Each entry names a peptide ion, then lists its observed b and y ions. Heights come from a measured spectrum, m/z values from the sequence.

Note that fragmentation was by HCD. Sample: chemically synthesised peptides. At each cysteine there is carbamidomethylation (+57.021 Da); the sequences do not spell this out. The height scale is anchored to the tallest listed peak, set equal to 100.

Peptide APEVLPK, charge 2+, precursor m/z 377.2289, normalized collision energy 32
147.113	11	y(1)
169.097	10	b(2)
244.166	33	y(2)
293.184	1	y(5)++
298.140	3	b(3)
341.710	100	y(6)++
357.250	5	y(3)
397.208	2	b(4)
456.318	10	y(4)
510.292	2	b(5)
585.361	23	y(5)
607.345	1	b(6)
682.413	15	y(6)

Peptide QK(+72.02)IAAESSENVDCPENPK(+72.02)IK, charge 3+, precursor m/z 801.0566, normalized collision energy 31
147.113	85	y(1)
260.197	6	y(2)
329.182	77	b(2)
336.208	4	y(5)++
442.266	16	b(3)
460.313	5	y(3)
508.748	3	b(9)++
513.303	25	b(4)
557.366	92	y(4)
584.340	23	b(5)
586.784	7	y(9)++
615.304	28	b(11)++
671.409	22	y(5)
713.383	3	b(6)
800.415	15	b(7)
800.451	9	y(6)
844.893	2	y(14)++
887.447	11	b(8)
897.504	100	y(7)
922.902	4	b(16)++
944.933	6	y(16)++
1016.490	15	b(9)
1229.601	18	b(11)

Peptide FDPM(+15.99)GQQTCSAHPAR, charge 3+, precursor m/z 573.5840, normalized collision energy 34
175.119	16	y(1)
240.638	11	y(4)++
246.156	3	y(2)
263.103	12	b(2)
319.672	6	y(6)++
343.209	100	y(3)
480.268	37	y(4)
551.305	19	y(5)
638.337	28	y(6)

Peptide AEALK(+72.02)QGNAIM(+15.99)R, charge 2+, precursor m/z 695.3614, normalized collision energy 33
175.119	72	y(1)
201.087	66	b(2)
272.124	94	b(3)
322.154	19	y(2)
385.208	69	b(4)
435.238	8	y(3)
503.261	15	y(8)++
506.276	6	y(4)
585.324	10	b(5)
620.318	15	y(5)
677.340	62	y(6)
805.398	100	y(7)
1005.515	65	y(8)
1118.599	15	y(9)
1189.636	7	y(10)

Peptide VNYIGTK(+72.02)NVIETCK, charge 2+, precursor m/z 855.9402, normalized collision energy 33
147.113	14	y(1)
214.119	100	b(2)
307.143	8	y(2)
377.182	57	b(3)
582.800	4	y(9)++
1221.614	14	y(10)

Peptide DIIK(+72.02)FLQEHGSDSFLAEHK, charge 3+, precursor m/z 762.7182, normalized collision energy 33
147.113	22	y(1)
207.111	3	y(3)++
229.118	100	b(2)
284.172	55	y(2)
342.202	18	b(3)
413.214	21	y(3)
484.251	21	y(4)
542.318	12	b(4)
597.336	12	y(5)
614.291	23	y(11)++
627.330	6	b(10)++
678.813	7	y(12)++
689.387	3	b(5)
728.359	2	b(12)++
742.842	9	y(13)++
744.404	8	y(6)
799.384	37	y(14)++
831.436	21	y(7)
872.918	83	y(15)++
937.470	2	b(16)++
946.463	10	y(8)
972.976	66	y(16)++
1029.518	28	y(17)++
1033.495	9	y(9)
1090.516	51	y(10)
1227.575	37	y(11)
1356.618	17	y(12)
1484.676	6	y(13)
1597.760	4	y(14)

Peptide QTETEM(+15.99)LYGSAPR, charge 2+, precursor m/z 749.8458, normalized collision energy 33
175.119	100	y(1)
230.114	56	b(2)
272.172	17	y(2)
359.156	13	b(3)
460.204	45	b(4)
589.246	36	b(5)
650.326	19	y(6)

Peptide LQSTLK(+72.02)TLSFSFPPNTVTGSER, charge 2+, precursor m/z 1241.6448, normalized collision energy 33
175.119	15	y(1)
242.150	13	b(2)
430.230	8	b(4)
543.314	7	b(5)
549.263	12	y(5)
648.331	8	y(6)
960.474	11	y(9)
1057.527	100	y(10)
1204.596	28	y(11)
1291.628	24	y(12)
1438.696	19	y(13)
1525.728	37	y(14)
1638.812	7	y(15)
1739.860	15	y(16)

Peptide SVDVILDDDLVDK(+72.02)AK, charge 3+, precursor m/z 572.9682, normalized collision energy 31
147.113	50	y(1)
187.108	66	b(2)
218.150	21	y(2)
302.135	49	b(3)
316.684	9	y(5)++
401.203	40	b(4)
418.266	21	y(3)
514.287	26	b(5)
533.293	99	y(4)
627.371	7	b(6)
632.361	100	y(5)
745.445	20	y(6)
815.433	1	y(14)++
857.425	6	b(8)
860.472	9	y(7)
972.452	1	b(9)
975.499	6	y(8)
1090.526	22	y(9)
1184.604	1	b(11)
1203.610	9	y(10)
1316.694	1	y(11)

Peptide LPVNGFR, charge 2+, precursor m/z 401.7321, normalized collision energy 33
175.119	48	y(1)
211.144	9	b(2)
322.187	3	y(2)
345.190	28	y(6)++
379.209	12	y(3)
493.252	100	y(4)
592.320	93	y(5)
689.373	44	y(6)

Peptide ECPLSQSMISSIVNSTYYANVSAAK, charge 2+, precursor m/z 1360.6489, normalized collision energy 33
147.113	35	y(1)
218.150	34	y(2)
290.081	80	b(2)
376.219	100	y(4)
475.287	69	y(5)
589.330	57	y(6)
660.367	65	y(7)
823.431	38	y(8)
1288.617	56	y(12)
1387.685	44	y(13)
1587.801	45	y(15)
1674.833	44	y(16)

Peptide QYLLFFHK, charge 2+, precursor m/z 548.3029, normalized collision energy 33
147.113	35	y(1)
284.172	100	y(2)
292.129	24	b(2)
346.200	4	y(5)++
405.213	12	b(3)
431.240	50	y(3)
475.250	10	b(7)++
484.274	5	y(7)++
518.297	3	b(4)
578.309	88	y(4)
691.393	73	y(5)
804.477	60	y(6)
949.493	4	b(7)
967.540	13	y(7)